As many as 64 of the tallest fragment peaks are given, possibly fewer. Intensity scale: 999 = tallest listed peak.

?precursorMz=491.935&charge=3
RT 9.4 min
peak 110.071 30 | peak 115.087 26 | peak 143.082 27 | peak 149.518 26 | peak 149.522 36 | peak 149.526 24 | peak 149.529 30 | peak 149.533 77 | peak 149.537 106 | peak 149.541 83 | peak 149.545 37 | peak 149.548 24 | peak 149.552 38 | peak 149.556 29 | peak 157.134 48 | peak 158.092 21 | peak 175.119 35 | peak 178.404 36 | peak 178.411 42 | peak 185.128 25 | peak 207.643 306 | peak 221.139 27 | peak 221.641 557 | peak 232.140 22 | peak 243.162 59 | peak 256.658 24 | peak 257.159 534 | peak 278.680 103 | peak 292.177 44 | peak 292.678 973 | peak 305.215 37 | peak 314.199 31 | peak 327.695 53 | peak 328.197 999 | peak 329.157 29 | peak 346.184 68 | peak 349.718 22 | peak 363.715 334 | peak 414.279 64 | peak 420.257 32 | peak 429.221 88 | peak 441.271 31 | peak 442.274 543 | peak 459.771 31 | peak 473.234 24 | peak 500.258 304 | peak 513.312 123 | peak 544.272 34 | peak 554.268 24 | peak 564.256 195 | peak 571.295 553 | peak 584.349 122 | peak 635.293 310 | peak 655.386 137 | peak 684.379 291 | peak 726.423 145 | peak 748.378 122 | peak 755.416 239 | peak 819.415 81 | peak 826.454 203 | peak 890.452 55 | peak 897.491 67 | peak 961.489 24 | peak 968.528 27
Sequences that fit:
- (+304.21)-HAAAALAAM(+15.99)NGR [secure]
PTMs: a TMTpro tag on the N-terminus and oxidation on M9 | Calculated mass: 1472.7843 Da | Cleavages seen: 10 of 11 | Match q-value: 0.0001 | Taxon: Homo sapiens
Fragment assignments:
imm. H 110.071
internal-AA-CO 115.087
internal-AA 143.082
internal-AL-CO 157.134
y1-NH3 158.092
y1 175.119
internal-AL 185.128
b1 2+ 221.641
y2 232.140
b2 2+ 257.159
b3 2+ 292.678
cleaved tag 305.215
b4 2+ 328.197
y3-NH3 329.157
y3 346.184
b5 2+ 363.715
a1 414.279
b6 2+ 420.257
y4-CH4SO 429.221
b1 442.274
y5-CH4SO 500.258
b2 513.312
y5 564.256
y6-CH4SO 571.295
b3 584.349
y6 635.293
b4 655.386
y7-CH4SO 684.379
b5 726.423
y7 748.378
y8-CH4SO 755.416
y8 819.415
y9-CH4SO 826.454
y9 890.452
y10-CH4SO 897.491
y10 961.489
y11-CH4SO 968.528

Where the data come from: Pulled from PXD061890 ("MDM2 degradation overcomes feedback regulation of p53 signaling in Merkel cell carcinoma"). Sample organism: Homo sapiens. Proteins were digested with trypsin. Peptides were fragmented with HCD and the spectra were recorded on Orbitrap Fusion Lumos.